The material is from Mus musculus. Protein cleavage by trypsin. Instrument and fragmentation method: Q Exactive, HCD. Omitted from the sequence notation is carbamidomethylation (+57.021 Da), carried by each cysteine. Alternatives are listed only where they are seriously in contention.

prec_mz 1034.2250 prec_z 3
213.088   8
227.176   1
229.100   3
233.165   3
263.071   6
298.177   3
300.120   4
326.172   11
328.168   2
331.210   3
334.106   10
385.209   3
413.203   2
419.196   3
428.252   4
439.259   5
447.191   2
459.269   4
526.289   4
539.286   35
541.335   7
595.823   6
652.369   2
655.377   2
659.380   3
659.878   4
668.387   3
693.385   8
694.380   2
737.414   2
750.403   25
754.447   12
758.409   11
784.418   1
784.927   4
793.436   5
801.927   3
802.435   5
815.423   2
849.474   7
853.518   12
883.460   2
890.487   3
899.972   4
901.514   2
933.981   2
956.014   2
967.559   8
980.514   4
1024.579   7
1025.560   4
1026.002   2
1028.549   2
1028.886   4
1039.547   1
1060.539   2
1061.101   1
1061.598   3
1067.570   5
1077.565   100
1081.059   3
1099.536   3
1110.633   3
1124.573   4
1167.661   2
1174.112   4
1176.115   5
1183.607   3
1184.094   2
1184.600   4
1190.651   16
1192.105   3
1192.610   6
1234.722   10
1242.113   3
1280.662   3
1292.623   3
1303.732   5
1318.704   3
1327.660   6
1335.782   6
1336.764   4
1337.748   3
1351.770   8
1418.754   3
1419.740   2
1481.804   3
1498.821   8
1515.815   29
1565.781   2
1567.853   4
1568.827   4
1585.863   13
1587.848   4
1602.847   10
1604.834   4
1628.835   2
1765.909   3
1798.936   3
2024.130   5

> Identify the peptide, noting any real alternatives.
KADIINVVNGPITYSPDILPMVGPHQGVR
Reliability: almost certain

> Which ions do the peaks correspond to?
331.210 [y3], 459.269 [y4], 693.385 [y6], 750.403 [y7], 849.474 [y8], 980.514 [y9], 1077.565 [y10], 539.286 [y10^2+], 1190.651 [y11], 595.823 [y11^2+], 1303.732 [y12], 652.369 [y12^2+], 1418.754 [y13], 1515.815 [y14], 758.409 [y14^2+], 1602.847 [y15], 801.927 [y15^2+], 1765.909 [y16], 883.460 [y16^2+], 933.981 [y17^2+], 1067.570 [y20^2+], 1124.573 [y21^2+], 1174.112 [y22^2+], 1280.662 [y24^2+], 428.252 [b4], 541.335 [b5], 655.377 [b6], 754.447 [b7], 853.518 [b8], 967.559 [b9], 1024.579 [b10], 1234.722 [b12], 1335.782 [b13], 668.387 [b13^2+], 1498.821 [b14], 1585.863 [b15], 793.436 [b15^2+], 956.014 [b18^2+], 2024.130 [b19], 1060.539 [y10-NH3], 737.414 [b7-NH3], 659.380 [b13-H2O^2+], 659.878 [b13-NH3^2+], 1481.804 [b14-NH3], 1567.853 [b15-H2O], 1568.827 [b15-NH3], 784.927 [b15-NH3^2+], 1028.549 [prec-NH3^3+], 213.088 [internal-PD], 227.176 [internal-II], 229.100 [internal-PM], 300.120 [internal-SPD], 326.172 [internal-PDI], 328.168 [internal-PMV], 413.203 [internal-SPDI], 439.259 [internal-PDIL], 802.435 [y15^2+ M+1], 1028.886 [prec-NH3^3+ M+1]